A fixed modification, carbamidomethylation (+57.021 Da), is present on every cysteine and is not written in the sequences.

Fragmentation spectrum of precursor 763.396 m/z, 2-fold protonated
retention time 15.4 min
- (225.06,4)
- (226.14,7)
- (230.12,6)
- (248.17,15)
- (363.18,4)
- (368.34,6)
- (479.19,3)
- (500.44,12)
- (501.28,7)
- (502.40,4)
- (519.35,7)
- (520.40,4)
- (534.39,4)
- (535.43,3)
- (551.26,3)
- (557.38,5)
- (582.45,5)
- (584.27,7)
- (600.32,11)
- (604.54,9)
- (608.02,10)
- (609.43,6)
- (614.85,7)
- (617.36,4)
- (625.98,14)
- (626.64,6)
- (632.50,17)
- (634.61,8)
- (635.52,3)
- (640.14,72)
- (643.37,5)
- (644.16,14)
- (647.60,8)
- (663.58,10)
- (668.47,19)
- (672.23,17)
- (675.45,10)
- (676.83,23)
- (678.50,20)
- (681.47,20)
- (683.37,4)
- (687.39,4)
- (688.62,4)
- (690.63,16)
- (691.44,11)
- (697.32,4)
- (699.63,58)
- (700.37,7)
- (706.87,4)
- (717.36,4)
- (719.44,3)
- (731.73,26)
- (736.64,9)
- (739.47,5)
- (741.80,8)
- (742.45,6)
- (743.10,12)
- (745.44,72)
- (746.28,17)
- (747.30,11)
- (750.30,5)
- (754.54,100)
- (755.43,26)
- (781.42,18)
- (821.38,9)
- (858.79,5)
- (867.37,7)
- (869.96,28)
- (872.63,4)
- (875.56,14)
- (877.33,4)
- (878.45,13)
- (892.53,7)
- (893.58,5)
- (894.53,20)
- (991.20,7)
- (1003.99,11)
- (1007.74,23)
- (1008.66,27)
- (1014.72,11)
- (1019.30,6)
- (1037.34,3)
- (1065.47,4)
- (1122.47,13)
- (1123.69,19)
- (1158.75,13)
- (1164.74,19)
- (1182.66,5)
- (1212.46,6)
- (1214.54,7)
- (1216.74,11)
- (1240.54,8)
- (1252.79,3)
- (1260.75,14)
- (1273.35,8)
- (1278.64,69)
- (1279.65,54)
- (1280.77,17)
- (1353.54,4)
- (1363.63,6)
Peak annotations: y3 (363.18) | y6 (781.42) | y7 (894.53) | y9 (1122.47) | y10^2 (625.98) | b5 (519.35) | b6 (632.50) | b7 (745.44) | b8 (892.53) | b11 (1278.64) | b11^2 (640.14) | y2-H2O (230.12) | y5-NH3 (617.36) | b8-NH3 (875.56) | b11-H2O (1260.75) | y2 or a3 (248.17) | precursor-H2O^2 (754.54) | b7 13C (746.28) | b8 13C (893.58) | b11 13C (1279.65)
Sequence: SSTKDLLFRDDTK [near certain]
Monoisotopic mass: 1524.7784 Da; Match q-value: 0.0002; Measured neutral mass: 1524.777 Da; Order taken from the database: S1-T3, R9-D10, T12-K13

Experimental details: Sample organism: Rattus norvegicus. Conditions of this sample: strain: Brown Norway; material: retina; health: ocular hypertension; treatment: hypertonic saline episcleral vein injection; time: 3 weeks after ocular hypertension. Cleavage enzyme: trypsin. For these measurements the instrument was LTQ Orbitrap Velos. Low-resolution MS/MS; allow 0.5 m/z on fragment masses.